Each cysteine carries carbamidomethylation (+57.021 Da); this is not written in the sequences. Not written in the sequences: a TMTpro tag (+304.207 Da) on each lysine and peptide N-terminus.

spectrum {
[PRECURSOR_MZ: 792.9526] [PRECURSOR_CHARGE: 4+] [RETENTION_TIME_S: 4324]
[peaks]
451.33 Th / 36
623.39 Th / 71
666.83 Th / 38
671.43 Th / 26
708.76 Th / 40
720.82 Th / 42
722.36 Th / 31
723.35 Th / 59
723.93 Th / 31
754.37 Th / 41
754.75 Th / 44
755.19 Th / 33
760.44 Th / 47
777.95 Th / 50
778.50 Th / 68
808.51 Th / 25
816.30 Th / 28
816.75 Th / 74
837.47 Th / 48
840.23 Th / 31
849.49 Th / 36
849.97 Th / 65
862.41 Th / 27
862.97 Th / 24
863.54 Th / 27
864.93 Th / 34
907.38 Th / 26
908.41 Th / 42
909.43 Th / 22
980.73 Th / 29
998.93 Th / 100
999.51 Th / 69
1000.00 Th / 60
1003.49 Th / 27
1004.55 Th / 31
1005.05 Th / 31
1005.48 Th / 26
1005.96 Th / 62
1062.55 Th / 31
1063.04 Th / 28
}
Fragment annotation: 816.75 b(17)^3, 623.39 y(3), 1005.96 b(13)^2, 837.47 y(5), 754.75 b(15)^3, 908.41 y(6), 720.82 y(11)^2, 451.33 y(1), 864.93 b(10)^2, 1062.55 b(14)^2, 722.36 y(4), 862.41 y(14)^2, 671.43 b(13)^3, 808.51 b(2) or b(9)^2, 909.43 y(6) isotope
Likeliest peptide: KAEEEHLGILGPQLHADVGDK (confidence 99%)
Modified residues: only the fixed ones | Backbone bonds with an ion: 9 of 20 | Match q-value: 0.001 | Stretches of unproven order: K1-L7, G8-L10, G11-Q13, G19-D20

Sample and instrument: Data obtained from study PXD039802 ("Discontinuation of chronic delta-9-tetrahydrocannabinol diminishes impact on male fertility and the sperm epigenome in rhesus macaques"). organism=Macaca mulatta. Adult male rhesus macaques consumed daily THC edibles with stepwise dose increases, then stopped THC; each animal served as its own control. Seminal fluid was sampled before THC, at moderate and heavy THC doses, and after discontinuation, and compared by TMT quantitative proteomics. Sample conditions: run type: fraction series; material: seminal fluid; mixed conditions: pre-THC, moderate THC, heavy THC and post-discontinuation samples plus pooled reference. Enzymatic digestion was performed using trypsin. Mass spectrometer used: Orbitrap Fusion. Fragments were measured at unit resolution, so match them within 0.5 m/z.